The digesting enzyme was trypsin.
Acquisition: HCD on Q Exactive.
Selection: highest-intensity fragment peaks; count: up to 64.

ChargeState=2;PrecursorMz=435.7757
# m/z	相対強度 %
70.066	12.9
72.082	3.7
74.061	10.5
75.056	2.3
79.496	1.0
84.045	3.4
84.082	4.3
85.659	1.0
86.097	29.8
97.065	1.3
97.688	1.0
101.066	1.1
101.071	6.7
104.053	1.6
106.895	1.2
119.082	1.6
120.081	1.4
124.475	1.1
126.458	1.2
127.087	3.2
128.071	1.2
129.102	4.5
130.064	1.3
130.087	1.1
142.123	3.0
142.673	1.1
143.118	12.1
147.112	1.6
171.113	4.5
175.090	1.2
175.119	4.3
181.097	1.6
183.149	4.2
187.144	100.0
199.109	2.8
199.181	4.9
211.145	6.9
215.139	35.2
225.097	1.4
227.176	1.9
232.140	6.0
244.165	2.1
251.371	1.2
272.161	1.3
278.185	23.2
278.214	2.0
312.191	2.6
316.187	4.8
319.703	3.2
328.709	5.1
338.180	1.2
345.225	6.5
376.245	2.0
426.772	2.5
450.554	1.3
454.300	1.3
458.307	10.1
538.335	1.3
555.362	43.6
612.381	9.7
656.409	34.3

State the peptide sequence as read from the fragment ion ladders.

Precursor m/z 435.7757 at 2+ works out to 869.537 Da neutral mass.

Here is the y series, read from the C-terminus and starting from water plus a proton (19.018):
y1 175.119: +156.101 = R
y2 232.140: +57.021 = G
y3 345.225: +113.085 = L/I
y4 458.307: +113.082 = L/I
y5 555.362: +97.055 = P
y6 656.409: +101.047 = T
Taking the last y ion from MH+ leaves 214.14 = a gap that may be L/I + T (this step gives no order)

b ladder, starting at 1.007 for a proton, read from the N-terminus:
b2 215.139: +214.132 = a gap that may be L/I + T (this step gives no order)
b3 316.187: +101.048 = T

These singly charged ions give only part of the sequence: (214.132 Da)TPLLGR. I and L are not distinguished.

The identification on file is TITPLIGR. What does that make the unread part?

- TI: calculated 214.132, observed 214.132
Peptide mass: 869.533 Da (calculated).

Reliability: 99%
Assigned peaks: y1 (175.119), y2 (232.140), y3 (345.225), y4 (458.307), y5 (555.362), y5++ (278.185), y6 (656.409), y6++ (328.709), b2 (215.139), b3 (316.187), y5-NH3 (538.335), y6-H2O++ (319.703), y7-H2O++ (376.245), a1 (74.061), a2 (187.144), prec-H2O++ (426.772), int(IG-CO) (143.118), int(IG) (171.113), int(TP-H2O) (181.097), int(PL-CO) (183.149), int(TP) (199.109), int(LI-CO) (199.181), int(PL) (211.145), int(LI) (227.176), int(ITP) (312.191), Imm-P (70.066), Imm-L/I (86.097)